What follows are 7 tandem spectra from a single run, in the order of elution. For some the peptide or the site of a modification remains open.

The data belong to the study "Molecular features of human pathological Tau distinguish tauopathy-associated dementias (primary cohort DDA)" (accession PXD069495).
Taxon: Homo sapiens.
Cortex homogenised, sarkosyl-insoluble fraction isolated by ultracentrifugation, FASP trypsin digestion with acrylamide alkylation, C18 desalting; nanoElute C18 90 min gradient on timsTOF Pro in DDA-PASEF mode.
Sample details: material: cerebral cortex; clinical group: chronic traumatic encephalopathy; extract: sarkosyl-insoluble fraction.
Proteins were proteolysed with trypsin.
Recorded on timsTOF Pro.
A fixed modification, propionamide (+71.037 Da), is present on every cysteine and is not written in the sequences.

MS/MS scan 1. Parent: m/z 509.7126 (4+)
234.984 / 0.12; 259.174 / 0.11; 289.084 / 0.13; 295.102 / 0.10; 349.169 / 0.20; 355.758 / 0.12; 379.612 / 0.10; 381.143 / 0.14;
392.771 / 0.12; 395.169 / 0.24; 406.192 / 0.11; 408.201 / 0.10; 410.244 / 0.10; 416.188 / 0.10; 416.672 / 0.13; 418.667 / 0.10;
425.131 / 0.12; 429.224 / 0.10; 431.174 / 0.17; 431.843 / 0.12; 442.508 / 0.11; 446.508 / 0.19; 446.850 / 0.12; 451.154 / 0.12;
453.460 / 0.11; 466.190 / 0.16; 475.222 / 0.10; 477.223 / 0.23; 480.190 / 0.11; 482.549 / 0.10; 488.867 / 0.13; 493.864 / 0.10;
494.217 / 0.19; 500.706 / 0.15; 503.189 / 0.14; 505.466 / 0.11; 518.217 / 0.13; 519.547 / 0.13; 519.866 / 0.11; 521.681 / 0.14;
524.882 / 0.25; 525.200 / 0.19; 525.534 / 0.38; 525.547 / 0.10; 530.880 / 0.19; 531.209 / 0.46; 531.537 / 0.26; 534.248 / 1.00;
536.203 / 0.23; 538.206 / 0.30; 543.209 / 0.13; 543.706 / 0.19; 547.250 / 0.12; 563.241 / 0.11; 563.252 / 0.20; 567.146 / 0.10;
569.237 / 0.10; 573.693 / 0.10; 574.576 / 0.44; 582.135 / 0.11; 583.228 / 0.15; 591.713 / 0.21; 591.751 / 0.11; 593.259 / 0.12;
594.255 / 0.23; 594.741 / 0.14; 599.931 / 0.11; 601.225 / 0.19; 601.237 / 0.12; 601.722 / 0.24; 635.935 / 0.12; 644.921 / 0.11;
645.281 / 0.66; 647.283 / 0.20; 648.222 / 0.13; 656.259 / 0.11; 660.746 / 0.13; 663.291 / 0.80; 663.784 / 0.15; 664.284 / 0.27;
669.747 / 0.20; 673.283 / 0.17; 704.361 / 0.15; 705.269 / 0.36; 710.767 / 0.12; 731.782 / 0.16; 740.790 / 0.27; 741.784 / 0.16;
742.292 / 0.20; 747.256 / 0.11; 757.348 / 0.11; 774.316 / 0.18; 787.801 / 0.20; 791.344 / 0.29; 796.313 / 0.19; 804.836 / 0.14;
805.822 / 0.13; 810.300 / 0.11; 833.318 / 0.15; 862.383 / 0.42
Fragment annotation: -
Ranked matches: no confident match

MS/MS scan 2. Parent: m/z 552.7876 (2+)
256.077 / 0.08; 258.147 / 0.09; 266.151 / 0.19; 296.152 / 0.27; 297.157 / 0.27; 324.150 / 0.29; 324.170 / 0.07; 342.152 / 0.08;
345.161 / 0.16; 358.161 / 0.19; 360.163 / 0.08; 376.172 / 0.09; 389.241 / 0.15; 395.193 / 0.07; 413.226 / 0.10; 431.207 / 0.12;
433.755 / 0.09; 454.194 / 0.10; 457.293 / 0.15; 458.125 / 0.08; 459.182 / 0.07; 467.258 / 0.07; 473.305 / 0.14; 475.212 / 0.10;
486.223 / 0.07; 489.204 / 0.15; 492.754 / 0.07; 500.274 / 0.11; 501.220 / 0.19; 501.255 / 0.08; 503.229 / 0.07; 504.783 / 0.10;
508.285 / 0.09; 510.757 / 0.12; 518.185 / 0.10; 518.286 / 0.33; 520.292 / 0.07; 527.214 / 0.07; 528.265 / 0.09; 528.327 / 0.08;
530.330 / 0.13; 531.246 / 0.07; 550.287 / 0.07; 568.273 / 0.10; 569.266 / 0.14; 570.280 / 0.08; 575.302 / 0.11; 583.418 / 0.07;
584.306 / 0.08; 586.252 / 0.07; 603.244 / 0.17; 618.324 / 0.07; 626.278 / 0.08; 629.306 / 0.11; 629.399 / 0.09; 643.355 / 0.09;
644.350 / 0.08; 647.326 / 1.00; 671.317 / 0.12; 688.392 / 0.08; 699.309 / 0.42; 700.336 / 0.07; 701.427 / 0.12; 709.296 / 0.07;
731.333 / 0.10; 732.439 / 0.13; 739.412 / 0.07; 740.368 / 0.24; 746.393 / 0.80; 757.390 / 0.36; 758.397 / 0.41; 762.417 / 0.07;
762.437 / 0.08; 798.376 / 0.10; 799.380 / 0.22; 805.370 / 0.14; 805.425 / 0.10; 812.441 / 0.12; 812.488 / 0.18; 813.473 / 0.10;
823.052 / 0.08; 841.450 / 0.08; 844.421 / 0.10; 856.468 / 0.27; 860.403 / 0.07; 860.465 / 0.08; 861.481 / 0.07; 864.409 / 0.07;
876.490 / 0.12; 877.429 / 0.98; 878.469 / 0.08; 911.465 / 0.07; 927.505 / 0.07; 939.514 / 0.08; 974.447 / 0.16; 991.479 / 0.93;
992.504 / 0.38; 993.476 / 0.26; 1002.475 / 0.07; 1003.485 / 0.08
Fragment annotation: 647.326 [y5+] | 877.429 [y7+] | 991.479 [y8+] | 746.393 [y6+] | 699.309 [b6-NH3+] | 518.286 [y4+] | 501.220 [int(EELE)] | 358.161 [int(VEE)] | 345.161 [int(NMV)] | 974.447 [y8-NH3+] | 389.241 [y3+] | 489.204 [int(MVEE)] | 500.274 [y4-H2O+] | 629.306 [y5-H2O+] | 258.147 [y2-H2O+] | 501.255 [y4-NH3+] | 342.152 [b3-NH3+] | 324.170 [y5++] | 860.403 [y7-NH3+]
Ranked matches:
1) INMVEELEK | 98%
Molecular formula: C47H81N11O17S; Monoisotopic mass: 1103.5533 Da; Precursor error: +6.7 ppm
Another precursor seems to contribute: HWPFMVVNDAGRPK (3+, m/z 551.95): 457.293 [y4+] | 528.327 [y5+] | 643.355 [y6+] | 798.376 [b6+] | 856.468 [y8+]

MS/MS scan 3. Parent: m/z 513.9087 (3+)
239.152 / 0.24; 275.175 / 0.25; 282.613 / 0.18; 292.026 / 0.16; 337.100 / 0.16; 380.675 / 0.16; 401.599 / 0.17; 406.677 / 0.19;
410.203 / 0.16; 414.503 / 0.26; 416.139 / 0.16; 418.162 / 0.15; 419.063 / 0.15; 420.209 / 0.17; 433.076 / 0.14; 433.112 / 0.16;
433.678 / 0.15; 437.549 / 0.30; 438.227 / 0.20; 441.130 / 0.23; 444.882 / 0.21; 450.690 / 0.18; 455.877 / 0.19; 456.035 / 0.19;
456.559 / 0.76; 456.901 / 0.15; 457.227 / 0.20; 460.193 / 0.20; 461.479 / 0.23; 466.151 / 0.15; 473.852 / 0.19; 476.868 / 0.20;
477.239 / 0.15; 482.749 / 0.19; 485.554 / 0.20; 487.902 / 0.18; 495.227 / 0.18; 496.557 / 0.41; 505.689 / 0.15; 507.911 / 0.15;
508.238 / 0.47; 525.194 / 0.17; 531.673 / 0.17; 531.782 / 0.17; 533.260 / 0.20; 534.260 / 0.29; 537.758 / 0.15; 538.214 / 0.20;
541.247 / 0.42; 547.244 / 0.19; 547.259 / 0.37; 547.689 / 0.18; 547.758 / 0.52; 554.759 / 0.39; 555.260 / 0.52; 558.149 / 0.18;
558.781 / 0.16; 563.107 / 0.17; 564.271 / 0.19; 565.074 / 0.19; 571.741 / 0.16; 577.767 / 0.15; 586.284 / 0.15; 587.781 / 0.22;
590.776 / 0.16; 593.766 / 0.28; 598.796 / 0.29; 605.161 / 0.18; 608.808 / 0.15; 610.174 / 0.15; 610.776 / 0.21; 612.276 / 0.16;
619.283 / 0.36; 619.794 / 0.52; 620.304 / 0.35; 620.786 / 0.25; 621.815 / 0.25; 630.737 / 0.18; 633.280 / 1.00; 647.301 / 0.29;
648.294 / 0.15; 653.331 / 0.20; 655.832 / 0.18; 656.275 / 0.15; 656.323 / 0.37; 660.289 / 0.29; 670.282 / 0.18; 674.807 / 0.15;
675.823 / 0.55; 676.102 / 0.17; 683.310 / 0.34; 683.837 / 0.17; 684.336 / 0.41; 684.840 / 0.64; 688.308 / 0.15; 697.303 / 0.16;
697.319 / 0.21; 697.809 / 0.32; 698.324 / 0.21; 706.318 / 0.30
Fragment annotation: -
Ranked matches: not identified

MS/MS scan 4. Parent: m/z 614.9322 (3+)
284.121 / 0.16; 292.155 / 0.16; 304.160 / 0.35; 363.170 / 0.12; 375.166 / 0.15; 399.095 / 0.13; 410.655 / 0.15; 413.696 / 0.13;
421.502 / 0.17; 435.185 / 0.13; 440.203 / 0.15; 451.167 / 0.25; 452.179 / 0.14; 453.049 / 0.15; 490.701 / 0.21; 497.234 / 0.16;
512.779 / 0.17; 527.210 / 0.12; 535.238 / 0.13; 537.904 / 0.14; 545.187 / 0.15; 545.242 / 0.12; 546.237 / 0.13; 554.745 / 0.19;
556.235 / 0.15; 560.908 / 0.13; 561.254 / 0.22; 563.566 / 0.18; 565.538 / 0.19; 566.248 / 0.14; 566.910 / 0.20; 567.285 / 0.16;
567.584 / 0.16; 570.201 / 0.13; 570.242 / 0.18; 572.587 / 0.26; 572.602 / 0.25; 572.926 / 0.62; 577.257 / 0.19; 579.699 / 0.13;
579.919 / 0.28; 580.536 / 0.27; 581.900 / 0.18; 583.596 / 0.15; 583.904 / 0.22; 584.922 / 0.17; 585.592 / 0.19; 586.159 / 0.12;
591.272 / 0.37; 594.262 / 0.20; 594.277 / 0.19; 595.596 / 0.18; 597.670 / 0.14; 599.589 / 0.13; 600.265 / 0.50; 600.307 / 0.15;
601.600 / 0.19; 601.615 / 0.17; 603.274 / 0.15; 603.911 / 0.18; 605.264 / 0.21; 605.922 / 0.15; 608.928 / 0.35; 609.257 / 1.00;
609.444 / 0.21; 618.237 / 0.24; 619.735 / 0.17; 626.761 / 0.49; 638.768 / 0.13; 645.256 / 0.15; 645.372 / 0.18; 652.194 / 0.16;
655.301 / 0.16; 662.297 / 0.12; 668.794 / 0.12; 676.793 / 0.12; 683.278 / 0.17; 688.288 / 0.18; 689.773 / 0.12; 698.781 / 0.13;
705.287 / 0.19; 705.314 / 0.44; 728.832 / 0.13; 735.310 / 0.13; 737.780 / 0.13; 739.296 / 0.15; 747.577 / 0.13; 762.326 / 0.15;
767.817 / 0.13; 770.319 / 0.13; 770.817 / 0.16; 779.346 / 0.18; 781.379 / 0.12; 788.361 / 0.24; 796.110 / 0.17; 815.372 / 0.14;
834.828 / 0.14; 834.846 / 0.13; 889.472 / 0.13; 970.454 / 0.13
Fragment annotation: -
Ranked matches: no confident match

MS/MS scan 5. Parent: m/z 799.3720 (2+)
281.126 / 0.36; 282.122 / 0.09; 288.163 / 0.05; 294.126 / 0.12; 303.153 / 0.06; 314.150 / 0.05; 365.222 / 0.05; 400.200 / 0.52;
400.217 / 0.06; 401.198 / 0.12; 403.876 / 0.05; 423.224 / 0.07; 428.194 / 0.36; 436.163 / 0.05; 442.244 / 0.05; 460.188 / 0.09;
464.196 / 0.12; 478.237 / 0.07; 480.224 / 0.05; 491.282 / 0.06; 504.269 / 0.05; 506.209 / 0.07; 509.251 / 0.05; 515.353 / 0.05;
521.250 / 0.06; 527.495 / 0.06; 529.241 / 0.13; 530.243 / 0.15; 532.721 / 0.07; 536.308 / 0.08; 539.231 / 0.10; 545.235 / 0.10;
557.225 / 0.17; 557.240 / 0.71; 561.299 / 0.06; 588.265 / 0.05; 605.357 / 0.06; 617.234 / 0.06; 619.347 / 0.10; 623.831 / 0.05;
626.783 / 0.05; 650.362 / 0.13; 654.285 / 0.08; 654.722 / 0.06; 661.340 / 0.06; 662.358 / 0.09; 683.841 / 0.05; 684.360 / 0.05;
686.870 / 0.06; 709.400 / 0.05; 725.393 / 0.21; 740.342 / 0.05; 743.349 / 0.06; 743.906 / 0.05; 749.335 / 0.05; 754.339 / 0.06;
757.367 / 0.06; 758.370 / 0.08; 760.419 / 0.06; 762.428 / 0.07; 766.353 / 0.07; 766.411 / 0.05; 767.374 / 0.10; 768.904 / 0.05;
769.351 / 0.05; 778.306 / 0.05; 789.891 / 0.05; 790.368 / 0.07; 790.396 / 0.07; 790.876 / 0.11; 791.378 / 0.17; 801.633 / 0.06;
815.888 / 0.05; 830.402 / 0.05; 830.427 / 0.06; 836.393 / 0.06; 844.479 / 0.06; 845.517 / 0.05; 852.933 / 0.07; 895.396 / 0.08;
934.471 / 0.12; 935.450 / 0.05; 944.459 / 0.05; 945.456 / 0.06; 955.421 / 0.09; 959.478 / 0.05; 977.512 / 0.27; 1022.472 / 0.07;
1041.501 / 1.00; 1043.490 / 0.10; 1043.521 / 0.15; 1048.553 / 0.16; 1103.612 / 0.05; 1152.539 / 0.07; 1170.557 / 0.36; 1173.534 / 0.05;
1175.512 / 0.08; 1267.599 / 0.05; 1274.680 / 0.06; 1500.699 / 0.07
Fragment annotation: -
Ranked matches: no reliable match

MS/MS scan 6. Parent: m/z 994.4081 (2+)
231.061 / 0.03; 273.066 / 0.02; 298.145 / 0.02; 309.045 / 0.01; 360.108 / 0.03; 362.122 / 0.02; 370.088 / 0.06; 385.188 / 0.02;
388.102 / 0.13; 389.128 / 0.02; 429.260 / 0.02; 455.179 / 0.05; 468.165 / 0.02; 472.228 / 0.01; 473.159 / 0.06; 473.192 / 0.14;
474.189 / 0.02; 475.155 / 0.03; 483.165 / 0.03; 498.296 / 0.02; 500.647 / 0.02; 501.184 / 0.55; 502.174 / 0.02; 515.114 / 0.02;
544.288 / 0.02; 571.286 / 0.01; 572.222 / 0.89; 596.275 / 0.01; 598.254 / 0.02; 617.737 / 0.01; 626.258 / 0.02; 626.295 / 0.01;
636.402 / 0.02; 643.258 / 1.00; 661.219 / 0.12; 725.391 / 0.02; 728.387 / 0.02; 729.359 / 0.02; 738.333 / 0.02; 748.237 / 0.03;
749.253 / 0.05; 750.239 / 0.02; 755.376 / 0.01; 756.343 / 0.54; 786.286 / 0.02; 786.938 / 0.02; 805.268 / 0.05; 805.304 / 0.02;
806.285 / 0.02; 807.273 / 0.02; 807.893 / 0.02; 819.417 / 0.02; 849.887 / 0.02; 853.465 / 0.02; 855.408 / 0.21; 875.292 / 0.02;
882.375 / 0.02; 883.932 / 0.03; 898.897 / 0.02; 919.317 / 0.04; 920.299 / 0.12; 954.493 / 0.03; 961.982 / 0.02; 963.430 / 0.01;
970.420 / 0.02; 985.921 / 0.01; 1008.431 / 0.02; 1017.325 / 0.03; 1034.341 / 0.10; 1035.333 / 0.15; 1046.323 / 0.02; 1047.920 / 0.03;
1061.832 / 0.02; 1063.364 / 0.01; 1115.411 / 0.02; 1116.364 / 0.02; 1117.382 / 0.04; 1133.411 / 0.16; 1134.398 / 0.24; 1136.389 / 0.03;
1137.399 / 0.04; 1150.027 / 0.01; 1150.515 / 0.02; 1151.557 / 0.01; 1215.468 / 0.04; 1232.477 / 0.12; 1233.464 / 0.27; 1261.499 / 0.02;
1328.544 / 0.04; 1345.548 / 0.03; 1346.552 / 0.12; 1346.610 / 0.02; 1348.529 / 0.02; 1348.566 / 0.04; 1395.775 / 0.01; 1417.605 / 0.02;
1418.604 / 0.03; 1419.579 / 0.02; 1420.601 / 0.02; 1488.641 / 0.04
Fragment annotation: -
Ranked matches: no confident match

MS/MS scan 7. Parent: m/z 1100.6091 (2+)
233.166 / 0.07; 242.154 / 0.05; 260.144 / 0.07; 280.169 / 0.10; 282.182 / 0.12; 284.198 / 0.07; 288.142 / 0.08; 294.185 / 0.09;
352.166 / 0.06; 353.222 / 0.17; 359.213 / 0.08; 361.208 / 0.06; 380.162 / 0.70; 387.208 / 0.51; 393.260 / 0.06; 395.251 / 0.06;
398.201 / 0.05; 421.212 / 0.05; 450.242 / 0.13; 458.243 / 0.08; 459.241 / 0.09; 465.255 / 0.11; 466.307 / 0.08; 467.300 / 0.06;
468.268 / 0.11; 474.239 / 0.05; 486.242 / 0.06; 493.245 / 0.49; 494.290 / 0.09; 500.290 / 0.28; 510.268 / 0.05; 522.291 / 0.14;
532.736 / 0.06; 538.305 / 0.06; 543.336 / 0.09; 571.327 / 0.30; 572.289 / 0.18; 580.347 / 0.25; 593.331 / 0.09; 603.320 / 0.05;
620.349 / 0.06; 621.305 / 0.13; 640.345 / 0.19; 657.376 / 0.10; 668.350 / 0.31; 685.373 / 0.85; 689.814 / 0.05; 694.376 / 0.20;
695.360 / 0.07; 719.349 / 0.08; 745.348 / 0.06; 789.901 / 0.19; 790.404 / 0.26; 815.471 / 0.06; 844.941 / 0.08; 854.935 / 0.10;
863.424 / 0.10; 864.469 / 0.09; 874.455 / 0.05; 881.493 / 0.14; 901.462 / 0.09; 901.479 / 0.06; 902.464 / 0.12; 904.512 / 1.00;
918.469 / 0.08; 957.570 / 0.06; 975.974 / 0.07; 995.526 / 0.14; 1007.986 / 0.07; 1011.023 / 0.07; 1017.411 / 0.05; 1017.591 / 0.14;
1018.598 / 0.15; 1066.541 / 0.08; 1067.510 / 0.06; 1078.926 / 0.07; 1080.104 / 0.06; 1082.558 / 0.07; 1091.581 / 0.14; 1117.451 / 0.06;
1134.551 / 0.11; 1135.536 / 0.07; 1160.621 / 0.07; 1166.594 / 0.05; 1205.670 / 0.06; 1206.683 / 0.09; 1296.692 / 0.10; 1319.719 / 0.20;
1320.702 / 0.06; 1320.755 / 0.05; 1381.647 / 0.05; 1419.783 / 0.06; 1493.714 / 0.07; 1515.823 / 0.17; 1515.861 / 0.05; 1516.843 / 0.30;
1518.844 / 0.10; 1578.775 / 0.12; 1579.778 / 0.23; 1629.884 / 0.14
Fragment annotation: -
Ranked matches: no reliable match